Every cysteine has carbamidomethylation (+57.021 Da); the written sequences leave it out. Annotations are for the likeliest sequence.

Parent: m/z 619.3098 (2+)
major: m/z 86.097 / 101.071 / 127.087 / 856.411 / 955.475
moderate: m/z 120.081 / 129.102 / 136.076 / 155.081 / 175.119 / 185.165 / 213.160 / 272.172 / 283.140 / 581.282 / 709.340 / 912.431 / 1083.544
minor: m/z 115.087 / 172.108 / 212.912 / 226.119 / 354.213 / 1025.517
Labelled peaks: 175.119 is y_1 +R, 581.282 is y_4 +GYW, 709.340 is y_5 +Q, 856.411 is y_6 +F, 955.475 is y_7 +V, 1083.544 is y_8 +Q, 155.081 is b_2 +GP, 283.140 is b_3 +Q, 127.087 is a_2, 226.119 is internal PQ, 101.071 is imm Q, 120.081 is imm F, 136.076 is imm Y
Putative peptide: GPQVFQGYWR
Conf.: confident
Elemental formula: C59H80N16O14
Calculated monoisotopic mass: 1236.6040 Da
Precursor error: +0.9 ppm
Share of listed intensity explained: 68%
Cleavages seen: 6 of 9
Measured neutral mass: 1236.605 Da

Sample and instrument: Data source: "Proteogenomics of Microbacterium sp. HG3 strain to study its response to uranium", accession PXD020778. The sample comes from Microbacterium sp. Conditions of this sample: strain: HG3. Proteolysis was carried out with trypsin. Spectra from Q Exactive HF.